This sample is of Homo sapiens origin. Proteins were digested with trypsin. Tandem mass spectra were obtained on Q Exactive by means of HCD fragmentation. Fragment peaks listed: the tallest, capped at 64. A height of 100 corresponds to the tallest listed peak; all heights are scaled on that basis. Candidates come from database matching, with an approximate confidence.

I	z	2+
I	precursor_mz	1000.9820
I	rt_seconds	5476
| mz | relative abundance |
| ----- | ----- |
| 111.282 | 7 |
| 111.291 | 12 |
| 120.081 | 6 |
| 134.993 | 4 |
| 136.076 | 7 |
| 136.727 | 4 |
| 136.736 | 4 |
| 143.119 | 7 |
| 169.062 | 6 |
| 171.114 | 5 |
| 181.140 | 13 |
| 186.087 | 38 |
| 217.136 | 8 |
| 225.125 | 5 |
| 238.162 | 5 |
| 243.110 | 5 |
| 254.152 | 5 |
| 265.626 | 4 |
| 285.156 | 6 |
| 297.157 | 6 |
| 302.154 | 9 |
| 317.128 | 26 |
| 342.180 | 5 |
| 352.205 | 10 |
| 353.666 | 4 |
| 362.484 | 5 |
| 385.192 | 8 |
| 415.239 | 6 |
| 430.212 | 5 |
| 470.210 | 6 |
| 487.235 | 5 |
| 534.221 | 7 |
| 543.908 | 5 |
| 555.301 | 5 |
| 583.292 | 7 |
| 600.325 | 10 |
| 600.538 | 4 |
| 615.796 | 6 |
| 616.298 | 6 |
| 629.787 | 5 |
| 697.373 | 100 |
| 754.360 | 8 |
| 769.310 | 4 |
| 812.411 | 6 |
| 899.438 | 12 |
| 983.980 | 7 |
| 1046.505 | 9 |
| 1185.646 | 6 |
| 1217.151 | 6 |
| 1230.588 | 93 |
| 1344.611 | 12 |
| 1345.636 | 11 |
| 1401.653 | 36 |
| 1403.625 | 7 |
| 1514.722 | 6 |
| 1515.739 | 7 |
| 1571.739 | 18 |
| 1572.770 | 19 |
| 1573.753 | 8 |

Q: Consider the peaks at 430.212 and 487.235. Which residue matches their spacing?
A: Spacing 57.023 -> glycine (G), residue mass 57.021.

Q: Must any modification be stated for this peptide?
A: Yes. To be listed: a heavy SILAC label on R20.

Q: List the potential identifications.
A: GQMLGLGNPSFSDPFTGGGR[+6.0201] (high)

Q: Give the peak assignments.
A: 120.08 = immonium F, 143.12 = int. LG-CO, 169.06 = b2-NH3, 171.11 = int. LG, 181.14 = y1, 186.09 = b2, 238.16 = y2, 285.16 = int. LGN, 302.15 = int. MLG, 317.13 = b3, 342.18 = int. GLGN, 352.21 = y4, 415.24 = int. MLGL, 430.21 = b4, 470.21 = b5-NH3, 487.24 = b5, 534.22 = int. PSFSD, 583.29 = b6-NH3, 600.33 = b6, 615.80 = y12++, 616.30 = y12++ isotope, 697.37 = y7, 754.36 = b8-NH3, 812.41 = y8, 899.44 = y9, 1046.51 = y10, 1230.59 = y12, 1344.61 = y13, 1401.65 = b14, 1514.72 = y15, 1571.74 = y16

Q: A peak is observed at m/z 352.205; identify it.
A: That peak, m/z 352.205, is y4: the last 4 residues (GGGR), charge 1+.

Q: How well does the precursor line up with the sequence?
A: The error is -1.1 ppm, given a calculated m/z of 1000.9831.

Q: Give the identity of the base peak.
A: The signal at m/z 697.373 is annotated y7: the last 7 residues (PFTGGGR), charge 1+.